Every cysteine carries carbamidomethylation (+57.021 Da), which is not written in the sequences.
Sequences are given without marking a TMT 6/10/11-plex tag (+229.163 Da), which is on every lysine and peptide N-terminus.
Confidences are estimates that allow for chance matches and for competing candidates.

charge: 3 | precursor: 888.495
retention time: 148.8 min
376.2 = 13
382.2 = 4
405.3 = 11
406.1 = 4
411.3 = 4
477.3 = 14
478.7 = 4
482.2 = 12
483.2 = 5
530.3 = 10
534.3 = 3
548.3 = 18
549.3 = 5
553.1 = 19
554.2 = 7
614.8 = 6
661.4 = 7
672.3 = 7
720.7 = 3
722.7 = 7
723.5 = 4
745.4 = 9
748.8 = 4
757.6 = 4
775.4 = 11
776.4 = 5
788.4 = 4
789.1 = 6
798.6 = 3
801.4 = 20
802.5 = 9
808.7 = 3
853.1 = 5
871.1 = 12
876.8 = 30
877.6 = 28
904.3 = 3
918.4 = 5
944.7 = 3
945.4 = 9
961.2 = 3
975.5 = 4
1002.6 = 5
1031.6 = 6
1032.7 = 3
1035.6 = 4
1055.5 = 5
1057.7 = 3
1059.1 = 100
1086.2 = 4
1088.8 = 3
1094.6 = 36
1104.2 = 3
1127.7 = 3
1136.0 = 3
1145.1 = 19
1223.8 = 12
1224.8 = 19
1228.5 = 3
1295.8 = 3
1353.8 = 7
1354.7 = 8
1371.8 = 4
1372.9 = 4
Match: GNTGLEPTQTSFLQ(+0.98)ALNIATK
Conf.: more likely than not, 80%
Lower-ranked matches: GNTGLEPTQTSFLQALN(+0.98)IATK - less likely, 15%
Source protein: 60S acidic ribosomal protein P0 (PAPYR_723, A0ABQ8UW67) | Position in protein: 129-149 | Organism: Paratrimastix pyriformis | Observed mass: 2662.463 Da
Labelled peaks (first sequence):
376.2 = 13 (y1)
382.2 = 4 (?)
405.3 = 11 (?)
406.1 = 4 (?)
411.3 = 4 (?)
477.3 = 14 (y2)
478.7 = 4 (?)
482.2 = 12 (?)
483.2 = 5 (?)
530.3 = 10 (y3-H2O)
534.3 = 3 (?)
548.3 = 18 (y3)
549.3 = 5 (y3 M+1)
553.1 = 19 (?)
554.2 = 7 (?)
614.8 = 6 (b10^2+)
661.4 = 7 (y4)
672.3 = 7 (b5)
720.7 = 3 (?)
722.7 = 7 (?)
723.5 = 4 (?)
745.4 = 9 (?)
748.8 = 4 (?)
757.6 = 4 (?)
775.4 = 11 (y5)
776.4 = 5 (y5 M+1)
788.4 = 4 (b13^2+)
789.1 = 6 (?)
798.6 = 3 (?)
801.4 = 20 (b6)
802.5 = 9 (b6 M+1)
808.7 = 3 (?)
853.1 = 5 (b14^2+)
871.1 = 12 (?)
876.8 = 30 (?)
877.6 = 28 (?)
904.3 = 3 (?)
918.4 = 5 (?)
944.7 = 3 (?)
945.4 = 9 (b16^2+)
961.2 = 3 (?)
975.5 = 4 (?)
1002.6 = 5 (?)
1031.6 = 6 (?)
1032.7 = 3 (?)
1035.6 = 4 (?)
1055.5 = 5 (?)
1057.7 = 3 (?)
1059.1 = 100 (?)
1086.2 = 4 (?)
1088.8 = 3 (?)
1094.6 = 36 (?)
1104.2 = 3 (?)
1127.7 = 3 (b9)
1136.0 = 3 (?)
1145.1 = 19 (?)
1223.8 = 12 (?)
1224.8 = 19 (?)
1228.5 = 3 (b10)
1295.8 = 3 (?)
1353.8 = 7 (?)
1354.7 = 8 (?)
1371.8 = 4 (?)
1372.9 = 4 (?)

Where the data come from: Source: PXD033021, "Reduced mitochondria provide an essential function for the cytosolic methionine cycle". The origin of the sample is Paratrimastix pyriformis. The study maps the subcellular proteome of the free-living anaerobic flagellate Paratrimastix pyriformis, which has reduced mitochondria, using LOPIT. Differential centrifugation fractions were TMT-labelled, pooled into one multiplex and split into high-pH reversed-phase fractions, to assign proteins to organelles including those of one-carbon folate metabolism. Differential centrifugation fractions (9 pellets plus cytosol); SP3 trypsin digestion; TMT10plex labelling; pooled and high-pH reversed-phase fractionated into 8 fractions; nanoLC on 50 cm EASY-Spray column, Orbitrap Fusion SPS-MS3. Recorded for this sample: material: cells; tmt channels: differential centrifugation subcellular fractions (LOPIT). Cleavage enzyme: trypsin. Acquisition details: instrument Orbitrap Fusion, fragmentation CID. Low-resolution MS/MS; allow 0.5 m/z on fragment masses.